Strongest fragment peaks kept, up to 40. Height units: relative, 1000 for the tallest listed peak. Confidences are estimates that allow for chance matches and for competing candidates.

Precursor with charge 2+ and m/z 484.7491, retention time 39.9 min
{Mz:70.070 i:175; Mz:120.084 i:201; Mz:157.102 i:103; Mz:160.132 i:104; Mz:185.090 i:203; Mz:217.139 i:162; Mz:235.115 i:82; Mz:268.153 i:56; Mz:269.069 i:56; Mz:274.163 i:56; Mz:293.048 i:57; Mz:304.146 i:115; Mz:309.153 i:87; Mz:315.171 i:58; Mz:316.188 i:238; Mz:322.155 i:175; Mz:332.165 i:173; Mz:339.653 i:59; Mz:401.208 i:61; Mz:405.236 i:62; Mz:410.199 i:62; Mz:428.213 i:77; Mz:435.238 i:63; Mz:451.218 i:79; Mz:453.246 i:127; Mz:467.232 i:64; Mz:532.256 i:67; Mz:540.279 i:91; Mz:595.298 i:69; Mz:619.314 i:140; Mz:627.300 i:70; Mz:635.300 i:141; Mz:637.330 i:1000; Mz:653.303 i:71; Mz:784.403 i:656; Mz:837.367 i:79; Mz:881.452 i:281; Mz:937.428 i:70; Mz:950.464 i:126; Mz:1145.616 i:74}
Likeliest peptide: SPFPSHPSL [99%]
Mods: none; Calculated monoisotopic mass: 967.4763 Da; Error: +7.5 ppm; Explained intensity: 57%; Cleavages seen: 6 of 8; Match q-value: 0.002; Order not fixed by the main ion series: P7-L9
Marked peaks: y3 316.19, y4 453.25, y5 540.28, y6 637.33, y7 784.40, y8 881.45, b2 185.09, b3 332.17, b6 653.30, y4-H2O 435.24, y6-H2O 619.31, b6-H2O 635.30, b8-H2O^2+ 410.20

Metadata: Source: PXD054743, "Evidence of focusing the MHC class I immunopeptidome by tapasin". The sample comes from Homo sapiens. The study asks whether the peptide-editing chaperone tapasin focuses the MHC class I peptide repertoire toward high-affinity ligands. MHC class I peptides were eluted from 721.220 cells engineered to express tapasin and one of three closely related allomorphs: HLA-B*44:02 (tapasin dependent), HLA-B*44:05 (tapasin independent) or HLA-B*44:05 W147A (tapasin dependent). The peptides of each line were fractionated into pools and analysed by mass spectrometry. Conditions of this sample: strain: LCL 721.220; material: B-lymphoblast cell line; genotype: HLA-B*44:05 with tapasin; extract: MHC class I immunoaffinity purified peptides, acid eluted; fraction: 6. Enzyme: none (no digestion step). Spectra were acquired on TripleTOF 5600.